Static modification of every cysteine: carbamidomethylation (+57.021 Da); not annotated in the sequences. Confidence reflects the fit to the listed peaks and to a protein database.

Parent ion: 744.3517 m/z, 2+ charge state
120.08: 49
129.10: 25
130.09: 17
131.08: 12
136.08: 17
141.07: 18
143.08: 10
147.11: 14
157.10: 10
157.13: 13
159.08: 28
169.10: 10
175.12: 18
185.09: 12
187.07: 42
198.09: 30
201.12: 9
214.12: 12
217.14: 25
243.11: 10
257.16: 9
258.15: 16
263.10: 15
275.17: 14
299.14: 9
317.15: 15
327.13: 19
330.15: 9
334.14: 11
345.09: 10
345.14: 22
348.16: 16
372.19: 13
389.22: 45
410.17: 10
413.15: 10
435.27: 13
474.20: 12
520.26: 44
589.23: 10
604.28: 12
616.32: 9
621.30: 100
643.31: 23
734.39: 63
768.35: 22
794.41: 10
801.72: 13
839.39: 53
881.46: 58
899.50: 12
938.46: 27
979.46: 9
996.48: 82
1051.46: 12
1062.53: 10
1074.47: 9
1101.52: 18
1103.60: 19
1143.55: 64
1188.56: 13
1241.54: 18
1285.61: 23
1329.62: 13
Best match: GTGEFDFLTMNQK
P(correct): 99%
PTMs: none | Formula: C65H98N16O22S | Precursor error: +8.5 ppm | Bond coverage: 10 of 12 | Species: Homo sapiens | Neutral mass: 1486.689 Da
Fragment ions:
120.08: 49 = F immonium
129.10: 25 = y1-H2O
130.09: 17 = y1-NH3
131.08: 12 = a2
136.08: 17 = none
141.07: 18 = b2-H2O
143.08: 10 = none
147.11: 14 = y1
157.10: 10 = none
157.13: 13 = none
159.08: 28 = b2
169.10: 10 = none
175.12: 18 = none
185.09: 12 = none
187.07: 42 = internal GE
198.09: 30 = b3-H2O
201.12: 9 = none
214.12: 12 = none
217.14: 25 = none
243.11: 10 = internal NQ
257.16: 9 = y2-H2O
258.15: 16 = y2-NH3
263.10: 15 = internal FD
275.17: 14 = y2
299.14: 9 = none
317.15: 15 = a4
327.13: 19 = b4-H2O
330.15: 9 = none
334.14: 11 = internal GEF
345.09: 10 = none
345.14: 22 = b4
348.16: 16 = none
372.19: 13 = y3-NH3
389.22: 45 = y3
410.17: 10 = internal FDF
413.15: 10 = none
435.27: 13 = none
474.20: 12 = b5-H2O
520.26: 44 = y4
589.23: 10 = b6-H2O
604.28: 12 = y5-NH3
616.32: 9 = none
621.30: 100 = y5
643.31: 23 = none
734.39: 63 = y6
768.35: 22 = none
794.41: 10 = none
801.72: 13 = none
839.39: 53 = none
881.46: 58 = y7
899.50: 12 = none
938.46: 27 = none
979.46: 9 = y8-NH3
996.48: 82 = y8
1051.46: 12 = none
1062.53: 10 = none
1074.47: 9 = none
1101.52: 18 = none
1103.60: 19 = none
1143.55: 64 = y9
1188.56: 13 = none
1241.54: 18 = none
1285.61: 23 = none
1329.62: 13 = y11

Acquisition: The material is from Homo sapiens. Digest: trypsin. Dissociation method: HCD.